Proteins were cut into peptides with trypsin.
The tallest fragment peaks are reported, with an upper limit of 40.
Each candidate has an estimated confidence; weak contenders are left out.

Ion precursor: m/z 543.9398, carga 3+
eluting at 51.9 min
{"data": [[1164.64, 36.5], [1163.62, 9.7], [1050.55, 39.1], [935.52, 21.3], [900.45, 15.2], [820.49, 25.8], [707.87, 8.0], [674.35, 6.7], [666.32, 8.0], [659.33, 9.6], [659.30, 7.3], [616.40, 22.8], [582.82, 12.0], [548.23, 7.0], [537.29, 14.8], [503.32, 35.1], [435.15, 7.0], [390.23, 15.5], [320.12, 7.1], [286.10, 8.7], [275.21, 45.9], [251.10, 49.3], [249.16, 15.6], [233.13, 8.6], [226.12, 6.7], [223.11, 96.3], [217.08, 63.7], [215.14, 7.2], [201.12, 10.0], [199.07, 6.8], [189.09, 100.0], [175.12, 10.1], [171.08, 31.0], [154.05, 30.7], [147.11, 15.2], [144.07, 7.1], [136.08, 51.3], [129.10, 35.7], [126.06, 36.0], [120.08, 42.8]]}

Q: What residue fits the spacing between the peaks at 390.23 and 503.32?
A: The separation is 113.09, consistent with leucine or isoleucine (L/I) at residue mass 113.08.

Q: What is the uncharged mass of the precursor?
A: Multiplying (m/z − 1.00728) by 3 gives a neutral mass of 1628.798 Da.

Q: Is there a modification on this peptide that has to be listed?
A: No modifications to list.

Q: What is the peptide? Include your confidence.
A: SESYLDDGFILDKK 99%

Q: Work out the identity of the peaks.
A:
ion	m/z
F immonium	120.08
y1-H2O	129.10
Y immonium	136.08
y1	147.11
a2	189.09
b2-H2O	199.07
b2	217.08
SY-CO internal	223.11
SY internal	251.10
y2	275.21
b3-H2O	286.10
DGF internal	320.12
y3	390.23
DDGF internal	435.15
y4	503.32
y5	616.40
y7	820.49
y8	935.52
y9	1050.55
y10	1163.62

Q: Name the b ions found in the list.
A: b2.

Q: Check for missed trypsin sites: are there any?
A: The chain stayed uncut after K13, which makes 1.